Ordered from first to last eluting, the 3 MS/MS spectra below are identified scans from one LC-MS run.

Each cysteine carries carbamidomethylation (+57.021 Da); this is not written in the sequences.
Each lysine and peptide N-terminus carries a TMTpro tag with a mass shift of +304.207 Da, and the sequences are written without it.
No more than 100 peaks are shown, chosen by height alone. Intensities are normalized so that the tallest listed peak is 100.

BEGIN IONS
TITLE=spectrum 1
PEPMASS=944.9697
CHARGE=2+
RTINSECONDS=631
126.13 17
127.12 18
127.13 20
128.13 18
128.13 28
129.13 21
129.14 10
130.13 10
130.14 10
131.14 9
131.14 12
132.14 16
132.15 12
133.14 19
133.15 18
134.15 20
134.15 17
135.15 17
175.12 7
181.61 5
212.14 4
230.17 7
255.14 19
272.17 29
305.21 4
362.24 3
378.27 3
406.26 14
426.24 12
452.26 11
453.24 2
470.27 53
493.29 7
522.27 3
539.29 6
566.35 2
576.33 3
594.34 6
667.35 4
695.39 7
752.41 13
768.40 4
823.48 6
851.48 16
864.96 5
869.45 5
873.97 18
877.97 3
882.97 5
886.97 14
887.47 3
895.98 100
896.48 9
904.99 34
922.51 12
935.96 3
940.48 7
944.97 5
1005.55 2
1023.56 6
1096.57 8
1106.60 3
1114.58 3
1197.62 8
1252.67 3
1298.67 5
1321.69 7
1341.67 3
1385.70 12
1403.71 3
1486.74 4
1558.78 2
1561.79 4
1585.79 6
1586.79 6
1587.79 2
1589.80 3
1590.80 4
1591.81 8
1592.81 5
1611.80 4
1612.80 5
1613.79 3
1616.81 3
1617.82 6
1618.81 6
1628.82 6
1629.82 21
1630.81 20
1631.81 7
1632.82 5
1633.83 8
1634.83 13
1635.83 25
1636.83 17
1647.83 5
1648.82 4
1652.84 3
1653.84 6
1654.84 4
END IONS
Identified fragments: 126.13 reporter; 127.12 reporter; 127.13 reporter; 128.13 reporter; 128.13 reporter; 129.13 reporter; 129.14 reporter; 130.13 reporter; 130.14 reporter; 131.14 reporter; 131.14 reporter; 132.14 reporter; 132.15 reporter; 133.14 reporter; 133.15 reporter; 134.15 reporter; 134.15 reporter; 135.15 reporter; 175.12 y1; 255.14 y2-NH3; 272.17 y2; 305.21 cleaved tag; 378.27 a1; 406.26 b1; 452.26 y4-H2O; 453.24 y4-NH3; 470.27 y4; 493.29 b2; 539.29 y5-H3PO4; 566.35 a3; 576.33 b3-H2O; 594.34 b3; 667.35 y6-H3PO4; 695.39 b4; 752.41 b5; 768.40 y7-H3PO4; 823.48 a6; 851.48 b6; 869.45 y8-H3PO4; 895.98 prec-H3PO4++; 896.48 prec-H3PO4++ M+1; 922.51 b7; 935.96 prec-H2O++; 940.48 y9-H3PO4; 944.97 prec++; 1005.55 b8-H2O; 1023.56 b8; 1096.57 y11-H3PO4; 1106.60 b9-H2O; 1197.62 y12-H3PO4; 1252.67 b10; 1298.67 y13-H3PO4; 1321.69 b11-H3PO4; 1385.70 y14-H3PO4
Ranking: {"TSTTGVATTQS[Phospho]PTPR": "99%"}

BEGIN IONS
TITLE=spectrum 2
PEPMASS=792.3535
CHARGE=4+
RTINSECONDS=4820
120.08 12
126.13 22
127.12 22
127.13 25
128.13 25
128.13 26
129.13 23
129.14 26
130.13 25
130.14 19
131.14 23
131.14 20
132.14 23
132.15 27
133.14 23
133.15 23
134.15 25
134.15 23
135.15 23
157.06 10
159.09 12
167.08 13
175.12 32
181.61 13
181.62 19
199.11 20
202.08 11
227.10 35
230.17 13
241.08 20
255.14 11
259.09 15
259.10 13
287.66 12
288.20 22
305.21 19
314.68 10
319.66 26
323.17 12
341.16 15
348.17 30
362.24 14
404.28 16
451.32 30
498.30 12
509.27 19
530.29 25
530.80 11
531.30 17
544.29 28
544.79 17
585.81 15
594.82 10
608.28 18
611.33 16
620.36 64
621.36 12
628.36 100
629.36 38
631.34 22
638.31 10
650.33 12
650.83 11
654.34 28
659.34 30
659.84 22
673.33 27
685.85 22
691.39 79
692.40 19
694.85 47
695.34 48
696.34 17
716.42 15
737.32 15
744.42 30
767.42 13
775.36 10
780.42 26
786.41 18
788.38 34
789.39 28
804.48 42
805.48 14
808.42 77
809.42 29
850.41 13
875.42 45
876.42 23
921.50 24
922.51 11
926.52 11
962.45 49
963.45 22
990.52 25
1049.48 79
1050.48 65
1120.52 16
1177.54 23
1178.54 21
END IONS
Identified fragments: 126.13 reporter; 127.12 reporter; 127.13 reporter; 128.13 reporter; 128.13 reporter; 129.13 reporter; 129.14 reporter; 130.13 reporter; 130.14 reporter; 131.14 reporter; 131.14 reporter; 132.14 reporter; 132.15 reporter; 133.14 reporter; 133.15 reporter; 134.15 reporter; 134.15 reporter; 135.15 reporter; 159.09 immonium W; 175.12 y1; 259.10 internal-GNS; 288.20 y2; 305.21 cleaved tag; 314.68 y5++; 341.16 internal-PGW; 362.24 b1; 509.27 b2; 611.33 y5-NH3; 628.36 y5; 629.36 y5 M+1; 631.34 b4-CH4SO; 638.31 b3; 695.34 b4; 696.34 b4 M+1; 744.42 b5-CH4SO; 780.42 a5; 788.38 y6; 789.39 y6 M+1; 808.42 b5; 809.42 b5 M+1; 875.42 y7; 876.42 y7 M+1; 921.50 b6; 922.51 b6 M+1; 962.45 y8; 963.45 y8 M+1; 990.52 b7-H3PO4; 1049.48 y9; 1050.48 y9 M+1; 1120.52 y10; 1177.54 y11; 1178.54 y11 M+1
Ranking: {"GM[Oxidation]EGLIS[Phospho]PTEAMGNSNGASSSCPGWLR": "98%"}

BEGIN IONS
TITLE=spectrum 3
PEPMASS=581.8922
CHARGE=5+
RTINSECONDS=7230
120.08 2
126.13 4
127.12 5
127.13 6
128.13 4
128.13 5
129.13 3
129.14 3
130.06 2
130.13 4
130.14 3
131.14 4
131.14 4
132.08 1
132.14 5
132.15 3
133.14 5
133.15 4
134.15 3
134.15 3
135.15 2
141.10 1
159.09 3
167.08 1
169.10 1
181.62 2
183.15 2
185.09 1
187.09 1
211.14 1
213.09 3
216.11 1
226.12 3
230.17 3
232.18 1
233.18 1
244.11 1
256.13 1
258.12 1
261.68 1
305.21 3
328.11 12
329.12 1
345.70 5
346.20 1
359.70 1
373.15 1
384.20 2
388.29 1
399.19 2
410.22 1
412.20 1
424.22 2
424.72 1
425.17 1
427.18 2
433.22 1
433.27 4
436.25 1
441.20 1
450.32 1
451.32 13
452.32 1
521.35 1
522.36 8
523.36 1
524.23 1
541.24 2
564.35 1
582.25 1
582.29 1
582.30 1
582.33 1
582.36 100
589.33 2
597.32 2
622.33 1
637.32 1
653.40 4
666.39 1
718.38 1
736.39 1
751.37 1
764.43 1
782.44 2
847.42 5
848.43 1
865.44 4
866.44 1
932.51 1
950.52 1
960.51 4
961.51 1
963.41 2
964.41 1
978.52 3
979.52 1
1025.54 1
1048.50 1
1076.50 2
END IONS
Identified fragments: 120.08 immonium F; 126.13 reporter; 127.12 reporter; 127.13 reporter; 128.13 reporter; 128.13 reporter; 129.13 reporter; 129.14 reporter; 130.13 reporter; 130.14 reporter; 131.14 reporter; 131.14 reporter; 132.14 reporter; 132.15 reporter; 133.14 reporter; 133.15 reporter; 134.15 reporter; 134.15 reporter; 135.15 reporter; 159.09 immonium W; 226.12 internal-PAG; 261.68 y2++; 305.21 cleaved tag; 328.11 internal-PDD; 329.12 internal-PDD M+1; 373.15 internal-GWE; 412.20 internal-PAGW; 427.18 internal-PDDV; 433.27 b1; 436.25 internal-PLPAG; 441.20 internal-IPDD; 451.32 y1; 452.32 y1 M+1; 522.36 y2; 523.36 y2 M+1; 524.23 internal-PDDVP; 541.24 internal-PAGWE; 589.33 b3-H3PO4; 597.32 y8++; 637.32 internal-PDDVPL; 653.40 y3; 736.39 b4-H3PO4; 764.43 y4-H2O; 782.44 y4; 865.44 b5-H3PO4; 866.44 b5-H3PO4 M+1; 963.41 b5; 964.41 b5 M+1; 978.52 b6-H3PO4; 979.52 b6-H3PO4 M+1; 1025.54 y6; 1048.50 a6; 1076.50 b6
Ranking: {"QSS[Phospho]FEIPDDVPLPAGWEMAK": "95%"}

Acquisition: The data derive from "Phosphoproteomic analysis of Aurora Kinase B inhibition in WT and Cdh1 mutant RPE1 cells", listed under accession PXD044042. This sample is of Homo sapiens origin. Proteolysis was carried out with trypsin. Acquired on Orbitrap Eclipse with HCD.